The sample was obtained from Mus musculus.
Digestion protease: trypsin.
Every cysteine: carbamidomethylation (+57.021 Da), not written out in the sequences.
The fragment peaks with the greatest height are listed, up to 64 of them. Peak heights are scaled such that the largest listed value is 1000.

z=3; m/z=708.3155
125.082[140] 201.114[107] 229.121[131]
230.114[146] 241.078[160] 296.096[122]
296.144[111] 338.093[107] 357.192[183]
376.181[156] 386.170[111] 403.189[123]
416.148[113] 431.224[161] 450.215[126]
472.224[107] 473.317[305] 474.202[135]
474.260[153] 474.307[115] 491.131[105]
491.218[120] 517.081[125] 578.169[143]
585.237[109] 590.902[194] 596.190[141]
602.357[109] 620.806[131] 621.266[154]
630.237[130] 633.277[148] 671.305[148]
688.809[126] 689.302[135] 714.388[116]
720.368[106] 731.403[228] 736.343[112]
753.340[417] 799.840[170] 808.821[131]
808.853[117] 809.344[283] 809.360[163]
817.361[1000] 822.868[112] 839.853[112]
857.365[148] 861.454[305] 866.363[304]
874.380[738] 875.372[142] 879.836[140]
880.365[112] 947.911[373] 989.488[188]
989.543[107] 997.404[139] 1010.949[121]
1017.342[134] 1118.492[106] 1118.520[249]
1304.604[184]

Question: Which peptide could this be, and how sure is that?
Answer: DLFNQEEEEEEEEIRGK
Estimated probability: 99%

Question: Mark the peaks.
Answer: 229.121 b_2, 376.181 b_3, 472.224 b_4-H2O, 473.317 y_4, 602.357 y_5, 688.809 y_11++, 714.388 y_6-NH3, 731.403 y_6, 753.340 y_12++, 808.853 y_13-NH3++, 809.360 y_13-NH3++ M+1, 817.361 y_13++, 874.380 y_14++, 947.911 y_15++, 989.488 y_8, 1118.520 y_9

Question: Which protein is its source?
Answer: Adenylate kinase 7 (Ak7, Q9D2H2), residues 383 to 399.